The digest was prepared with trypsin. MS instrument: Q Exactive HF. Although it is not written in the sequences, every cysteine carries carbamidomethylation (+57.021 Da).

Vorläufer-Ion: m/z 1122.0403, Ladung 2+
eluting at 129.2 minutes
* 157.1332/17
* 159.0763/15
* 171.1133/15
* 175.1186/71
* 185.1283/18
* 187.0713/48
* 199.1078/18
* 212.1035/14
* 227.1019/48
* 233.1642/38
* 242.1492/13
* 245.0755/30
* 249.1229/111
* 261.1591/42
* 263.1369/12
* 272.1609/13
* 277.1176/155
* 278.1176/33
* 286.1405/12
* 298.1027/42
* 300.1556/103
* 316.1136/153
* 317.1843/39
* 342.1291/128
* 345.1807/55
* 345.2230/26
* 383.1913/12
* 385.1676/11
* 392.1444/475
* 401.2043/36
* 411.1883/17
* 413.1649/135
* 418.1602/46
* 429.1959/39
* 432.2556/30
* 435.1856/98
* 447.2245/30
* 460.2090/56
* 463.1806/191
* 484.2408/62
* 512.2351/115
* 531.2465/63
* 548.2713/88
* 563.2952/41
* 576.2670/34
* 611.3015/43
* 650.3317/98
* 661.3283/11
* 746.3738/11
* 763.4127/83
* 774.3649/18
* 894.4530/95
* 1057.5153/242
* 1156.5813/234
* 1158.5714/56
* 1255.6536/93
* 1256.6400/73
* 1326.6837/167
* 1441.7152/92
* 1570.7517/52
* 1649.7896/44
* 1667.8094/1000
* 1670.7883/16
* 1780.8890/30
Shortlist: {"FEDALPEDAVVYMLSMSGIR": "almost certain"}
Mods: none
Explained intensity: 86%
Bonds covered: 17 of 19
Neutral mass: 2242.066 Da
Interpreted peaks: 157.13 internal-AL-CO | 159.08 internal-DA-CO | 171.11 internal-AV | 175.12 y1 | 185.13 internal-AL | 187.07 internal-DA | 199.11 internal-PE-CO | 227.10 internal-PE | 245.08 internal-ED | 249.12 a2 | 263.14 internal-VY | 277.12 b2 | 286.14 internal-DAV | 298.10 internal-EDA-H2O | 300.16 internal-DAL | 316.11 internal-EDA | 342.13 internal-PED | 345.22 y3 | 392.14 b3 | 413.16 internal-PEDA | 429.20 internal-EDAL | 432.26 y4 | 435.19 a4 | 463.18 b4 | 512.24 internal-PEDAV | 548.27 a5 | 563.30 y5 | 576.27 b5 | 611.30 internal-PEDAVV | 650.33 y6 | 763.41 y7 | 894.45 y8 | 1057.52 y9 | 1156.58 y10 | 1255.65 y11 | 1326.68 y12 | 1441.72 y13 | 1570.75 y14 | 1649.79 y15-H2O | 1667.81 y15 | 1780.89 y16